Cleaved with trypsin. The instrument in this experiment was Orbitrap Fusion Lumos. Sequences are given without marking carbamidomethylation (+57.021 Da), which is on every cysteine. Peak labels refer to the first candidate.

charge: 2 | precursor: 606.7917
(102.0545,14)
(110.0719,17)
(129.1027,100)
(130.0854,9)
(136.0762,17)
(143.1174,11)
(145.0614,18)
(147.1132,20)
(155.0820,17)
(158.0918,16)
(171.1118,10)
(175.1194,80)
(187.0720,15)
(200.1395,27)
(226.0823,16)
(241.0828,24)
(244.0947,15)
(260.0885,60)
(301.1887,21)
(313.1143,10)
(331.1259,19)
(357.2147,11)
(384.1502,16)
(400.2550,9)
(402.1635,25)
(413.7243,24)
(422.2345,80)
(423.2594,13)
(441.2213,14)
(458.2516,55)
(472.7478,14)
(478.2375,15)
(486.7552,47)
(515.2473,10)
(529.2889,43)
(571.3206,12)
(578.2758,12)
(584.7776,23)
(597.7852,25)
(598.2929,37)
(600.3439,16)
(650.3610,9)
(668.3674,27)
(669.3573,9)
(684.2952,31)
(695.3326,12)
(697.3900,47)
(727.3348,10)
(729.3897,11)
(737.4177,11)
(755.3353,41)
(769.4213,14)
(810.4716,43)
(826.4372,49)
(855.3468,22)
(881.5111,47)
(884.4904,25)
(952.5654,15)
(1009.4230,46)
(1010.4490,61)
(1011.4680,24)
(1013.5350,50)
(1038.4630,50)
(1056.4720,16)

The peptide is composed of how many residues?
It has 10 residues.

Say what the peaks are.
175.1194 = y1, 458.2516 = y3, 529.2889 = y4, 422.2345 = y7^2, 486.7552 = y8^2, 241.0828 = b2, 684.2952 = b6, 755.3353 = b7, 1038.4630 = b9, 158.0918 = y1-NH3, 441.2213 = y3-NH3, 668.3674 = y5-NH3, 826.4372 = y7-NH3, 413.7243 = y7-NH3^2, 478.2375 = y8-NH3^2, 727.3348 = a7, 597.7852 = precursor-H2O^2, 102.0545 = immonium E

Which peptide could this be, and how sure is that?
[Gln->pyro-Glu]-QEEGTRAPWR, probability 99%

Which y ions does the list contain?
y1, y3, y4, y7 and y8.

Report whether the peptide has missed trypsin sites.
Missed cleavages: 1; C-terminal to R6.